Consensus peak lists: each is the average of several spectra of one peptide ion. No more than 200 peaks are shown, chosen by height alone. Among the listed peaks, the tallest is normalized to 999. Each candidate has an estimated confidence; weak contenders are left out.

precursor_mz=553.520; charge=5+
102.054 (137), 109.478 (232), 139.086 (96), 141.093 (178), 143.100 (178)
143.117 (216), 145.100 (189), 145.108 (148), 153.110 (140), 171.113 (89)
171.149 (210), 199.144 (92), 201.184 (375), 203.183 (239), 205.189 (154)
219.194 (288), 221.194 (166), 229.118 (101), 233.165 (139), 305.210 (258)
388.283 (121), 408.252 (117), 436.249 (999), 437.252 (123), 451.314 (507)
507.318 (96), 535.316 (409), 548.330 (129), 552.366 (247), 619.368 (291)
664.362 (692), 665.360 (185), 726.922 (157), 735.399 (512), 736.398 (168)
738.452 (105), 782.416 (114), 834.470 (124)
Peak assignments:
102.054  imm(E)
143.117  AV-CO internal
171.113  AV internal
171.149  VV-CO internal
199.144  VV internal
229.118  VE internal
305.210  tag ion
408.252  a1
436.249  b1
437.252  b1 M+1
451.314  y1
507.318  a2
535.316  b2
548.330  DK[iTRAQ8plex] internal
619.368  ADK[iTRAQ8plex] internal
664.362  b3
665.360  b3 M+1
726.922  b8++
735.399  b4
736.398  b4 M+1
782.416  y4
834.470  b5
Proposed peptides:
* [iTRAQ8plex]-MVEAVADK[iTRAQ8plex]FIVVADDTK[iTRAQ8plex] (near certain)
Elemental formula: C103[13C]21H207N28[15N]3O36S
Calculated monoisotopic mass: 2762.5656 Da
Intensity explained: 66%
Cleavages seen: 8 of 16
Species: Arabidopsis thaliana
Residues whose order the peaks leave open: A6-K8, F9-A13, D14-T16

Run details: Taxon: Arabidopsis thaliana. The spectra were recorded with HCD fragmentation.